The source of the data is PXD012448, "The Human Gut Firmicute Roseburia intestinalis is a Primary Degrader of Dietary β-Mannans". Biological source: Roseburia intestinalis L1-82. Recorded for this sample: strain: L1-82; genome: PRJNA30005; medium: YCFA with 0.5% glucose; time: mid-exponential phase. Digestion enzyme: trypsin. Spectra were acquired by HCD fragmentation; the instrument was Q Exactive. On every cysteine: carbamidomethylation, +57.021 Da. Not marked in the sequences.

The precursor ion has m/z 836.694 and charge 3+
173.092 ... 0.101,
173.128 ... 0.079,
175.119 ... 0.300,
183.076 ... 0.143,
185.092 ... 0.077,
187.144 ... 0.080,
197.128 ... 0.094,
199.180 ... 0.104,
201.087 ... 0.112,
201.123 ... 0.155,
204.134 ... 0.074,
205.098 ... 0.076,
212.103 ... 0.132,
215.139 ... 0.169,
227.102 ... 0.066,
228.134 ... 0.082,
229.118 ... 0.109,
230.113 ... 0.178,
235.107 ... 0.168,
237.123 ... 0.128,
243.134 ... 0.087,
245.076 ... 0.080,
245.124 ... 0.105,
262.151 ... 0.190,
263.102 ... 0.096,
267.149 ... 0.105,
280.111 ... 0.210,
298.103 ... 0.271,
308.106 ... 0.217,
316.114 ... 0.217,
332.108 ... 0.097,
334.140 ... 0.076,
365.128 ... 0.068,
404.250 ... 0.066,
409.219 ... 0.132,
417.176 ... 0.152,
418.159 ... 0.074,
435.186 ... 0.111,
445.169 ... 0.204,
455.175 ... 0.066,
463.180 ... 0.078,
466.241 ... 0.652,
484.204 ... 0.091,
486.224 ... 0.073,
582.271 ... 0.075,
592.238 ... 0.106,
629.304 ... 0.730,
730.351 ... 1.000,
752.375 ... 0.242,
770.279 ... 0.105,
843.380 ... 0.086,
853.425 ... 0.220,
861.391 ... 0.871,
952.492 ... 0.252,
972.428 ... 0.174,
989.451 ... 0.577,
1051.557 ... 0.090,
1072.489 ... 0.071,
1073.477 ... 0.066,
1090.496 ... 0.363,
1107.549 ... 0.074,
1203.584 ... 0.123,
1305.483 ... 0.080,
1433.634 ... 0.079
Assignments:
173.092 → a2
175.119 → y1
183.076 → b2-H2O
187.144 → internal LT-CO
197.128 → internal LT-H2O
201.087 → b2
201.123 → internal DL-CO
205.098 → internal FG
212.103 → internal TQ-H2O
215.139 → internal LT
229.118 → internal DL
230.113 → internal TQ
235.107 → internal FS
245.124 → y2-NH3
262.151 → y2
263.102 → internal DF
280.111 → internal FC-CO
298.103 → b3-H2O
308.106 → internal FC
316.114 → b3
332.108 → internal TN[Deamidated]D
334.140 → internal ADF
365.128 → internal CFG
409.219 → y3
435.186 → a4
445.169 → b4-H2O
455.175 → internal FFC
463.180 → b4
466.241 → y4
486.224 → y8-H2O++
592.238 → b5-H2O
629.304 → y5
730.351 → y6
770.279 → b6
843.380 → y7-H2O
861.391 → y7
972.428 → y8-NH3
989.451 → y8
1072.489 → y9-H2O
1073.477 → y9-NH3
1090.496 → y9
1203.584 → y10
1305.483 → b11
1433.634 → y12
Top hit: EADFFCFGTN[Deamidated]DLTQMTYGFSR (confidence 60%); alternatively EADFFCFGTNDLTQMTYGFSR selected as M+1 (confidence 35%)
Observed mass: 2507.060 Da